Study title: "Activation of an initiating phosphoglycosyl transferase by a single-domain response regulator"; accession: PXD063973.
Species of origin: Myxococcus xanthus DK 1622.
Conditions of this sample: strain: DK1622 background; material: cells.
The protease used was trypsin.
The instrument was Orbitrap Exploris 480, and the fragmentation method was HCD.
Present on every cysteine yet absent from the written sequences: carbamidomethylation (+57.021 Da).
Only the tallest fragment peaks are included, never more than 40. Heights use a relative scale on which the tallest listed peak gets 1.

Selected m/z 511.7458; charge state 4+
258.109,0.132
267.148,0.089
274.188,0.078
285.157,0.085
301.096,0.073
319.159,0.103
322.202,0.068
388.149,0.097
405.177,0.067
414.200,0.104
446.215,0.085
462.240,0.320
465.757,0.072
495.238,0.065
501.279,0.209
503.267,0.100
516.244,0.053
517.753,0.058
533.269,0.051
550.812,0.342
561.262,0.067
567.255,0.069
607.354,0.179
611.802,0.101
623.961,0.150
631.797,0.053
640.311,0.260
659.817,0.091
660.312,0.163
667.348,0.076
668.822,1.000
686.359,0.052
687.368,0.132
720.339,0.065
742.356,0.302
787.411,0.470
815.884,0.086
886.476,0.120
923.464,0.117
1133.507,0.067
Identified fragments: y3 (319.159); y8 (923.464); y8^2+ (462.240); y11^2+ (611.802); y12^2+ (640.311); y13^2+ (668.822); y13^3+ (446.215); y14^2+ (742.356); y14^3+ (495.238); y15^2+ (815.884); b3 (285.157); b4 (414.200); b5 (561.262); y9-NH3^2+ (517.753); y12-NH3^2+ (631.797); y13-H2O^2+ (659.817); y13-NH3^2+ (660.312); b3-H2O (267.148); a5 (533.269); QE internal (258.109); QEF internal (405.177); PDRVHD internal (720.339)
Hits:
1. GVQEFFGGGNQPDRVHDGK	90%
Modified residues: none
Theoretical neutral mass: 2042.9559 Da
Mass error: -0.9 ppm
Bonds covered: 8 of 18
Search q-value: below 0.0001
Species: Myxococcus xanthus
Precursor neutral mass: 2042.954 Da